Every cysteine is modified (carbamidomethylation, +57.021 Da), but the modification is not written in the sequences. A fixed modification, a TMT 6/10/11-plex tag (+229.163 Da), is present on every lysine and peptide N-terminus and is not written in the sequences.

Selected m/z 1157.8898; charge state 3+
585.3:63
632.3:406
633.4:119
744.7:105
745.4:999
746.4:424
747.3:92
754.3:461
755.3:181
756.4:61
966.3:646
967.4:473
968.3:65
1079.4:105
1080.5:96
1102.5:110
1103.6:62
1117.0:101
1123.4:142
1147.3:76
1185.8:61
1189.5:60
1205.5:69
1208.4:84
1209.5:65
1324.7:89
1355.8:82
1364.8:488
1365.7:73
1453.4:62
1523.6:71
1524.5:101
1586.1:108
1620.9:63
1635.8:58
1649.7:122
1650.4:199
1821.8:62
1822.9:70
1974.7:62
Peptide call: SSVELPPYSGTLCSIQAEDELPDGQEHQR, 90%
Mods: only the fixed ones
Chemical formula: C144[13C]4H232N39[15N]O54S
Precursor error: +0.4 ppm
Intensity explained: 69%
Bond coverage: 11 of 28
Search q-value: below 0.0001
Source protein: Ubiquitin carboxyl-terminal hydrolase 10 (Usp10, P52479)
Location: 27-55
Organism: Mus musculus
Stretches of unproven order: S1-E4, P6-Y8, G10-C13, S14-Q16, A17-D19, P22-D23, G24-Q28
Labelled peaks:
585.3:63 [?]
632.3:406 [b4]
633.4:119 [b4+i]
744.7:105 [?]
745.4:999 [b5]
746.4:424 [b5+i]
747.3:92 [?]
754.3:461 [y6]
755.3:181 [y6+i]
756.4:61 [?]
966.3:646 [y8]
967.4:473 [y8+i]
968.3:65 [?]
1079.4:105 [y9]
1080.5:96 [?]
1102.5:110 [b8]
1103.6:62 [b8+i]
1117.0:101 [?]
1123.4:142 [b19-H2O^2]
1147.3:76 [?]
1185.8:61 [y21^2]
1189.5:60 [b9]
1205.5:69 [?]
1208.4:84 [y10]
1209.5:65 [y10+i]
1324.7:89 [?]
1355.8:82 [y24-NH3^2]
1364.8:488 [?]
1365.7:73 [?]
1453.4:62 [?]
1523.6:71 [y13]
1524.5:101 [?]
1586.1:108 [?]
1620.9:63 [b13]
1635.8:58 [?]
1649.7:122 [b28^2]
1650.4:199 [?]
1821.8:62 [?]
1822.9:70 [?]
1974.7:62 [?]

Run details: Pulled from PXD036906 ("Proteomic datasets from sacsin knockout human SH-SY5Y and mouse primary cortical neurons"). Organism: Mus musculus. The sample was digested using trypsin. Fragmentation was done with CID. Fragments were measured at unit resolution, so match them within 0.5 m/z.